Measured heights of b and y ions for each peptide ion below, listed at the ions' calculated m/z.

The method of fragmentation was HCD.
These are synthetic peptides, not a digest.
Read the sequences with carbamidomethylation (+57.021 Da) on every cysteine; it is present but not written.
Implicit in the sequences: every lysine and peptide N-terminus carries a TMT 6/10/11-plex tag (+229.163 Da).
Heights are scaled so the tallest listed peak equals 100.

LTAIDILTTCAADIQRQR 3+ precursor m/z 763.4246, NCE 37
350.714 100 = y_5 2+
743.450 83 = b_5
773.412 43 = y_13 2+
856.534 33 = b_6
343.254 22 = b_1
175.119 21 = y_1
515.339 19 = b_3
973.510 16 = y_17 2+
700.421 15 = y_5
628.423 12 = b_4
969.618 12 = b_7
444.302 10 = b_2
303.178 8 = y_2
1057.578 8 = b_17 2+
609.804 6 = y_10 2+
408.228 5 = y_6 2+
479.265 5 = y_8 2+
660.328 5 = y_11 2+
716.870 5 = y_12 2+
830.925 5 = y_14 2+
922.986 5 = y_16 2+
443.746 4 = y_7 2+
559.280 4 = y_9 2+
887.467 4 = y_15 2+
294.172 3 = y_4 2+
587.337 3 = y_4
815.448 3 = y_6
886.485 3 = y_7
993.548 3 = b_16 2+
1070.666 3 = b_8
1588.845 3 = b_13
230.143 2 = y_3 2+
459.279 2 = y_3
957.522 2 = y_8
1117.553 2 = y_9
1319.648 2 = y_11
1218.601 1 = y_10

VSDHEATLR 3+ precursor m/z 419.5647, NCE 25
460.288 100 = y_4
589.330 91 = y_5
399.203 85 = b_5 2+
334.682 70 = b_4 2+
363.698 38 = y_6 2+
434.722 23 = b_6 2+
389.251 21 = y_3
531.298 19 = b_3
175.119 16 = y_1
485.246 10 = b_7 2+
668.357 10 = b_4
421.212 6 = y_7 2+
416.271 5 = b_2
288.203 4 = y_2
726.389 4 = y_6

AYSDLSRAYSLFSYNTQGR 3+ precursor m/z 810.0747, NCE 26
881.947 100 = y_15 2+
666.330 75 = b_4
511.777 17 = b_7 2+
825.385 13 = y_7
802.420 11 = b_12 2+
301.207 10 = b_1
728.885 10 = b_11 2+
845.936 8 = b_13 2+
972.453 7 = y_8
175.119 6 = y_1
779.414 6 = b_5
984.489 6 = b_15 2+
547.296 5 = b_8 2+
628.827 5 = b_9 2+
738.353 5 = y_6
1064.508 5 = y_18 2+
668.320 4 = y_11 2+
672.343 4 = b_10 2+
927.467 4 = b_14 2+
232.140 3 = y_2
464.271 3 = b_2
575.290 3 = y_5
1085.537 3 = y_9
1127.552 3 = b_18 2+
1172.569 3 = y_10
1406.670 3 = y_12
360.199 2 = y_3
461.247 2 = y_4

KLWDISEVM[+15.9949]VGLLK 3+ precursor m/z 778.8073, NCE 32
659.465 100 = y_4
788.944 94 = b_9 2+
665.892 92 = b_7 2+
715.426 92 = b_8 2+
501.313 67 = b_4 2+
489.360 43 = y_2
758.534 43 = y_5
376.276 41 = y_1
838.478 31 = b_10 2+
866.989 27 = b_11 2+
557.855 24 = b_5 2+
601.371 20 = b_6 2+
602.444 20 = y_3
905.569 20 = y_6
923.531 14 = b_12 2+
1330.777 12 = b_7
1001.618 8 = b_4
1429.846 8 = b_8
443.799 6 = b_3 2+
980.073 6 = b_13 2+
1004.638 6 = y_7
1114.703 6 = b_5
350.760 4 = b_2 2+
453.288 4 = y_6 2+
1201.734 4 = b_6
1220.712 4 = y_9
1333.796 4 = y_10
700.512 2 = b_2
1133.680 2 = y_8

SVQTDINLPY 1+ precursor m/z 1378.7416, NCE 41
760.404 100 = b_5
317.202 44 = b_1
544.329 30 = b_3
416.271 27 = b_2
645.377 9 = b_4
987.531 9 = b_7
873.488 7 = b_6
279.134 5 = y_2

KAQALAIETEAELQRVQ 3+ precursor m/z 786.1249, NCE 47
393.766 100 = b_3 2+
429.284 78 = b_4 2+
485.826 49 = b_5 2+
521.345 36 = b_6 2+
329.736 17 = b_2 2+
786.524 12 = b_3
587.428 10 = b_1
857.561 10 = b_4
147.076 9 = y_1
294.218 9 = b_1 2+
643.389 9 = y_5
843.468 9 = y_7
577.887 8 = b_7 2+
642.408 7 = b_8 2+
402.246 6 = y_3
658.465 6 = b_2
970.645 6 = b_5
1073.559 5 = y_9
246.145 4 = y_2
530.305 4 = y_4
772.431 4 = y_6
1041.682 4 = b_6
972.511 3 = y_8
1202.601 3 = y_10
692.932 2 = b_9 2+
1315.685 2 = y_11
1386.722 2 = y_12

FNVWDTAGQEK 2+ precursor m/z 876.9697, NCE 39
491.282 100 = b_2
891.456 61 = b_5
376.276 55 = y_1
590.350 51 = b_3
862.483 49 = y_6
377.239 48 = b_1
690.398 41 = y_4
1163.589 28 = y_8
505.318 24 = y_2
761.435 23 = y_5
977.510 23 = y_7
776.429 18 = b_4
992.504 14 = b_6
633.377 10 = y_3
1063.541 9 = b_7
1120.562 7 = b_8
1248.621 6 = b_9
1262.658 6 = y_9
1377.664 6 = b_10
1376.701 4 = y_10

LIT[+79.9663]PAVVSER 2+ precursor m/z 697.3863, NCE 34
757.420 100 = y_7
343.254 68 = b_1
456.338 33 = b_2
175.119 26 = y_1
490.262 9 = y_4
904.511 6 = b_6
391.194 5 = y_3
589.330 5 = y_5
805.442 4 = b_5
304.162 3 = y_2
637.352 3 = b_3
1219.654 3 = b_9
660.367 2 = y_6
1051.518 2 = y_9
938.434 1 = y_8
1003.579 1 = b_7

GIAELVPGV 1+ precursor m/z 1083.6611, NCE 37
600.355 100 = b_4
713.440 53 = b_5
471.313 17 = b_3
400.276 15 = b_2
812.508 10 = b_6
287.192 9 = b_1
272.160 4 = y_3

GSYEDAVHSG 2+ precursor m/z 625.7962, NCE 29
951.462 100 = b_7
300.130 71 = y_3
852.394 57 = b_6
544.764 55 = b_8 2+
781.357 36 = b_5
588.280 24 = b_9 2+
470.236 7 = y_5
666.330 5 = b_4
399.199 4 = y_4
537.287 3 = b_3
374.224 1 = b_2

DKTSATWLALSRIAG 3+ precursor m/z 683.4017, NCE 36
687.415 100 = y_7
531.813 96 = b_6 2+
624.853 95 = b_7 2+
716.914 87 = b_9 2+
681.395 86 = b_8 2+
800.499 57 = y_8
481.290 39 = b_5 2+
616.378 39 = y_6
445.771 38 = b_4 2+
986.578 28 = y_9
852.504 23 = y_14 2+
345.197 22 = b_1
503.294 22 = y_5
1087.626 17 = y_10
773.456 15 = b_10 2+
402.255 14 = b_3 2+
1062.620 11 = b_6
351.731 10 = b_2 2+
416.262 9 = y_4
816.972 8 = b_11 2+
961.572 8 = b_5
1158.663 8 = y_11
147.076 7 = y_2
1245.695 6 = y_12
1346.743 6 = y_13
260.160 4 = y_3

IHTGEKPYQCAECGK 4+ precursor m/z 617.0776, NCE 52
343.254 100 = b_1
433.297 73 = y_2
480.313 39 = b_2
240.660 37 = b_2 2+
376.276 29 = y_1
593.328 24 = y_3
319.695 18 = b_4 2+
562.845 18 = b_6 2+
291.184 17 = b_3 2+
384.216 15 = b_5 2+
375.566 13 = b_6 3+
767.425 10 = b_5
722.370 8 = y_4
638.382 6 = b_4
581.361 5 = b_3
407.917 3 = b_7 3+
217.152 2 = y_2 2+
611.371 2 = b_7 2+
692.903 2 = b_8 2+
793.408 2 = y_5
188.642 1 = y_1 2+

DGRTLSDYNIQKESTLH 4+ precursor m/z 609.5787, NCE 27
156.077 100 = y_1
760.746 87 = b_16 3+
723.051 54 = b_15 3+
487.759 33 = b_7 2+
626.312 30 = b_9 2+
660.358 20 = b_13 3+
689.369 20 = b_14 3+
617.344 13 = b_12 3+
731.399 12 = y_10 2+
269.161 10 = y_2
697.706 9 = y_16 3+
345.197 8 = b_1
569.291 7 = b_8 2+
682.854 7 = b_10 2+
457.241 4 = y_4
592.845 4 = y_8 2+
279.664 3 = b_3 2+
370.208 3 = y_3
536.303 3 = y_7 2+
746.883 3 = b_11 2+
472.274 2 = y_6 2+
586.283 2 = y_5
943.541 2 = y_6
1084.073 2 = b_15 2+
1071.600 1 = y_7

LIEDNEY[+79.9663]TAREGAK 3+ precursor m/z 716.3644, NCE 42
343.254 100 = b_1
504.334 49 = y_3
376.276 40 = y_1
456.338 39 = b_2
700.408 34 = b_4
633.377 28 = y_4
585.381 19 = b_3
447.313 14 = y_2
943.493 14 = b_6
724.343 13 = y_10 2+
814.451 13 = b_5
430.761 9 = y_6 2+
602.800 7 = y_8 2+
395.243 6 = y_5 2+
481.285 4 = y_7 2+
781.856 3 = y_11 2+
902.919 3 = y_13 2+
757.858 2 = b_10 2+
961.563 2 = y_7
667.321 1 = y_9 2+
1186.523 1 = b_7